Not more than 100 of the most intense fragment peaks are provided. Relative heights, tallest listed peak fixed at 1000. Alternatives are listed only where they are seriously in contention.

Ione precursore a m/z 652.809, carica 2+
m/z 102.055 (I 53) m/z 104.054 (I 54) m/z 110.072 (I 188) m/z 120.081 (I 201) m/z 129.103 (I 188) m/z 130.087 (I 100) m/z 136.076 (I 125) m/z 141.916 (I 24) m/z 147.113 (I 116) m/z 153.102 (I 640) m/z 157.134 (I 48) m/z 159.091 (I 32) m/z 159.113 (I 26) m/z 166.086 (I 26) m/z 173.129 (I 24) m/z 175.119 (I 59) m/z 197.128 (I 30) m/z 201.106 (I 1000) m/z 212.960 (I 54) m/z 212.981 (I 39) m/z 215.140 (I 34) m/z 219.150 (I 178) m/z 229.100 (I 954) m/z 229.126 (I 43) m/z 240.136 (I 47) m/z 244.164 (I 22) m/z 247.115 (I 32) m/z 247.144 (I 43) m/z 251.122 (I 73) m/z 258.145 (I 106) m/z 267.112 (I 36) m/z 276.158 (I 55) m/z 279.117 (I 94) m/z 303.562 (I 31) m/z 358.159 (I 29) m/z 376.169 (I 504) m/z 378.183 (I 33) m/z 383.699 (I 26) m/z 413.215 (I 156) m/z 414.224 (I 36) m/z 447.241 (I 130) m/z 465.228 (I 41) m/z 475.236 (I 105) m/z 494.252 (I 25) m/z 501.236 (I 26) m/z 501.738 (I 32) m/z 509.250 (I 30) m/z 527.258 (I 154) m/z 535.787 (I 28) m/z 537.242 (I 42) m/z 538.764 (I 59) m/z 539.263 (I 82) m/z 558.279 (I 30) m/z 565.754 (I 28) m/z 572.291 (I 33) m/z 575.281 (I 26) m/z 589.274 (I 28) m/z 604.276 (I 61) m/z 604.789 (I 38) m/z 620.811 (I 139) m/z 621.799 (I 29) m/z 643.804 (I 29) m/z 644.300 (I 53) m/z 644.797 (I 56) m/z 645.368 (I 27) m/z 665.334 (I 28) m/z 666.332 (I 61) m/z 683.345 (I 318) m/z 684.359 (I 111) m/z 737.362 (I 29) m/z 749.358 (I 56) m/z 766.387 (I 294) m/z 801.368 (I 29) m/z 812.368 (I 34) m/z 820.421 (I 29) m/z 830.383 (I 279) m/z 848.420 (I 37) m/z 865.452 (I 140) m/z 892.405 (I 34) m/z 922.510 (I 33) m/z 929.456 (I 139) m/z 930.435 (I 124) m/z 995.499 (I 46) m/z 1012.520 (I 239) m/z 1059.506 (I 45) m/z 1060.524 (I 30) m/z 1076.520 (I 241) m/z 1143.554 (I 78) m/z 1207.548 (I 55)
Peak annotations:
- 147.113: y1 +K
- 276.158: y2 +E
- 413.215: y3 +H
- 527.258: y4 +N
- 683.345: y6 +GV
- 830.383: y7 +M[Oxidation]
- 929.456: y8 +V
- 465.228: y8²⁺
- 1076.520: y9 +F
- 538.764: y9²⁺
- 1207.548: y10 +M
- 604.276: y10²⁺
- 229.100: b2 +PM
- 376.169: b3 +F
- 475.236: b4 +V
- 892.405: b8
- 129.103: y1-H2O
- 130.087: y1-NH3
- 258.145: y2-H2O
- 509.250: y4-H2O
- 665.334: y6-H2O
- 766.387: y7-CH4SO
- 812.368: y7-H2O
- 865.452: y8-CH4SO
- 1012.520: y9-CH4SO
- 1143.554: y10-CH4SO
- 358.159: b3-H2O
- 201.106: a2
- 447.241: a4
- 620.811: precursor-CH4SO²⁺
- 643.804: precursor-H2O²⁺
- 644.300: precursor-NH3²⁺
- 219.150: int(FV-CO)
- 247.144: int(FV)
- 251.122: int(MF-CO)
- 279.117: int(MF)
- 378.183: int(MFV)
- 102.055: Imm-E
- 104.054: Imm-M
- 110.072: Imm-H
- 120.081: Imm-F
- 644.797: precursor-NH3²⁺ iso1
Interpretation: PMFVM[Oxidation]GVNHEK (0.99)
Formula: C57H89N15O16S2
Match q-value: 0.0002
Neutral mass: 1303.603 Da
Cleavage: one end was not made by the enzyme
Order not shown by the fragments: G6-V7

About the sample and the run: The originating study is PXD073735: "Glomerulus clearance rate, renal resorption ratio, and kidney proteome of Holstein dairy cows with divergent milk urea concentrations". The sample was obtained from Bos taurus. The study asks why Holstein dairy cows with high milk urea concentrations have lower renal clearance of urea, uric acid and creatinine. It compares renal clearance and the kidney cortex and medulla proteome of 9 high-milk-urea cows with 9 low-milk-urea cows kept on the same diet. Sample conditions: strain: German Holstein; material: kidney cortex and medulla; medium: total mixed ration, 15% crude protein. Proteins were subjected to digestion with trypsin. The experiment used Q Exactive HF as its mass spectrometer.